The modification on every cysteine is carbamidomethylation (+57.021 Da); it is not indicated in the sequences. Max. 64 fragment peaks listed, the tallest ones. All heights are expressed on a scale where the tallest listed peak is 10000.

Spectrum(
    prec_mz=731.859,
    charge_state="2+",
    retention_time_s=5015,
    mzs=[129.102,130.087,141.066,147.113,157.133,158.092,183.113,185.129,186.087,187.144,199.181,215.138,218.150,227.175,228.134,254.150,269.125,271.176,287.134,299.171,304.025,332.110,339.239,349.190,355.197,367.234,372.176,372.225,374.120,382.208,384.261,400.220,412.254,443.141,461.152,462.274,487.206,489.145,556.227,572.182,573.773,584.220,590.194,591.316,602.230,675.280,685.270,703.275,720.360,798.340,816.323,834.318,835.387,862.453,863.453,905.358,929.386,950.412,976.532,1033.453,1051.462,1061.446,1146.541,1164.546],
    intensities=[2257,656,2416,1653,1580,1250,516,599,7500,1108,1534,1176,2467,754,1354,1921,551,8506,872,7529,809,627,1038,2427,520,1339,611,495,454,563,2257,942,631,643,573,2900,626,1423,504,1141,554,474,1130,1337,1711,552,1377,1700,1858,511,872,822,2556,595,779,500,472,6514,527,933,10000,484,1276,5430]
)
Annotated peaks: 1051.462: y9+, 271.176: a4+, 299.171: b4+, 186.087: b3+, 950.412: y8+, 1164.546: y10+, 462.274: y4+, 835.387: y7+, 218.150: y2+, 349.190: y3+, 129.102: y1-H2O+, 384.261: a5+, 720.360: y6+, 147.113: y1+, 157.133: int AI-CO, 199.181: int IL-CO, 489.145: int N(deam)DEE, 591.316: y5+, 1146.541: y10-H2O+, 158.092: a3+, 215.138: int LT, 187.144: int LT-CO, 1033.453: y9-H2O+, 227.175: int IL, 130.087: y1-NH3+, 412.254: b5+, 332.110: int TN(deam)D, 487.206: int DEEL, 372.176: int EEL, 185.129: int AI, 461.152: int TN(deam)DE, 573.773: y10-H2O++, 374.120: int DEE
Likeliest peptide: GGAILTN(deam)DEELMAK
Estimated confidence: very high
Monoisotopic mass: 1461.7021 Da | Backbone bonds with an ion: 11 of 13 | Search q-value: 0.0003 | Source protein: Serine hydroxymethyltransferase (glyA, A0ABN0BBL3) | Residues: 233-246 | Observed mass: 1461.703 Da

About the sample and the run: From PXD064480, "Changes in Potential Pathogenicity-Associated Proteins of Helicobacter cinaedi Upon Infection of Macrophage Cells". The sample derives from Helicobacter cinaedi CCUG 18818 = ATCC BAA-847. Sample details: strain: ATCC BAA-847. The digesting enzyme was trypsin. The instrument used was Q Exactive HF.